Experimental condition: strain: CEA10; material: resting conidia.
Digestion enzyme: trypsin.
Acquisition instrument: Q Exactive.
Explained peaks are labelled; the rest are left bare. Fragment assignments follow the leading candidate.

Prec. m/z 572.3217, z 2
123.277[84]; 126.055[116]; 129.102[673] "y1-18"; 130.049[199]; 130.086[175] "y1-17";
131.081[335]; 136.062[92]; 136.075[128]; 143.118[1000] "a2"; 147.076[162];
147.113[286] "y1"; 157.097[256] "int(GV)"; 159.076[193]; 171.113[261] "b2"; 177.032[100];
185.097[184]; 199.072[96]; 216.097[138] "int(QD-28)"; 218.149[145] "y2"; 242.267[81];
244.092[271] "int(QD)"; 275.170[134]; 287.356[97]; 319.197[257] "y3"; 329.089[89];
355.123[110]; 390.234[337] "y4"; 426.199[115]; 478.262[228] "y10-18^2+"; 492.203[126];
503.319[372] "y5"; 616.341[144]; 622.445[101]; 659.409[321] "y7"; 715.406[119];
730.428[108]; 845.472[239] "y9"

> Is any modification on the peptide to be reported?
Negative.

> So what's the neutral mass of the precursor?
First m/z − 1.00728, then × 2: 1142.629 Da.

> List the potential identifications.
GIQDAGVIATAK
Probability correct: 99%

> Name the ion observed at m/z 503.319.
The peak at m/z 503.319 comes from y5, that is, the last 5 residues (IATAK), charge 1+.

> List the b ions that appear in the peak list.
b2.

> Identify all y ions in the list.
y1, y2, y3, y4, y5, y7 and y9.